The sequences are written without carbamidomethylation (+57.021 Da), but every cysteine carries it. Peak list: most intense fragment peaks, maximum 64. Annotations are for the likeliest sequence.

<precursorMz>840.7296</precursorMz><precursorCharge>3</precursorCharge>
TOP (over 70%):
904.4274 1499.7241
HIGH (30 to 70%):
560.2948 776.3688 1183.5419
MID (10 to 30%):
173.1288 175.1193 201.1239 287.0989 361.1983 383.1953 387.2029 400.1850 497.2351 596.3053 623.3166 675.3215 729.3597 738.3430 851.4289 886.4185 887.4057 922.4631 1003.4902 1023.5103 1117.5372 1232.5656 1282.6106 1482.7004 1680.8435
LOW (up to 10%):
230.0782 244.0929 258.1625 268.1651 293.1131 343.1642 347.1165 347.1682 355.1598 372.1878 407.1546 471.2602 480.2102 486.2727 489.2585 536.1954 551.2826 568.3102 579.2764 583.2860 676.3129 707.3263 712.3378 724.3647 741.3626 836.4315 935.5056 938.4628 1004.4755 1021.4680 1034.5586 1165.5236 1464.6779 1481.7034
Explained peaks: 173.1288: a2, 175.1193: y1, 201.1239: b2, 230.0782: int. DN, 244.0929: int. NE, 268.1651: int. PGL, 293.1131: int. EY, 343.1642: int. VNE, 361.1983: y2, 383.1953: int. PGLD, 387.2029: b3, 400.1850: int. GLDN, 407.1546: int. NEY, 486.2727: b4, 489.2585: y3, 497.2351: int. PGLDN, 536.1954: int. NEYE, 560.2948: y4, 583.2860: b5-NH3, 596.3053: int. PGLDNV, 675.3215: y5, 729.3597: b6, 741.3626: y13-H2O++, 776.3688: y6, 886.4185: y7-H2O, 887.4057: y7-NH3, 904.4274: y7, 1003.4902: y8, 1021.4680: b8, 1117.5372: y9, 1232.5656: y10, 1481.7034: y13-H2O, 1482.7004: y13-NH3, 1499.7241: y13
Plausible peptides:
* SLWVNEYEPGLDNVQTDAQWR (prob. 99%)
Mods: none; Cleavages seen: 15 of 20; Order taken from the database: S1-L2, N5-E6, Y7-E8, P9-L11

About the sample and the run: Organism of origin: Verticillium dahliae JR2. Recorded for this sample: strain: JR2; material: mycelium; medium: simulated xylem medium; time: 2 days; extract: GFP pull-down eluate. Peptides were produced with trypsin as the protease. Note that the instrument was Q Exactive HF. Charge deconvolution was applied to those fragments whose charge was readable.